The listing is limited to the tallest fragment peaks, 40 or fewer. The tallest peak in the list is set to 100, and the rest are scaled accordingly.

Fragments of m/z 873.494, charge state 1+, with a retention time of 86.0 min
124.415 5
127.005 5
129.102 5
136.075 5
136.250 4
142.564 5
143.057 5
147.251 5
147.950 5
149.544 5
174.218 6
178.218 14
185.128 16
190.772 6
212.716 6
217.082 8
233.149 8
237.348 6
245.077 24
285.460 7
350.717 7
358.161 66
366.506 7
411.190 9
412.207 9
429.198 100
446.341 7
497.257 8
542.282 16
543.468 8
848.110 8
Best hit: DELALLSL
Probability correct: 40%
Next best: DELALVTI [40%]
More than one peptide fits the precursor and some of the fragments.
Measured neutral mass: 872.487 Da
Fragment matches, taking the likeliest candidate: internal LA at 185.128; a2 at 217.082; b2 at 245.077; b3 at 358.161; b4-H2O at 411.190; b4 at 429.198; b5 at 542.282

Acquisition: Material from Homo sapiens was analysed. HLA-I immunoprecipitation from isolated hepatocytes; peptides eluted with 0.15% TFA, 10 kDa filtered, C18/HLB desalted; nanoLC (50 cm C18, 2 h gradient) on Orbitrap Fusion Lumos, positive mode, DDA with HCD fragmentation. The peptides were not produced by a protease digestion step. Fragmentation was carried out by HCD, with Orbitrap Fusion Lumos as the instrument.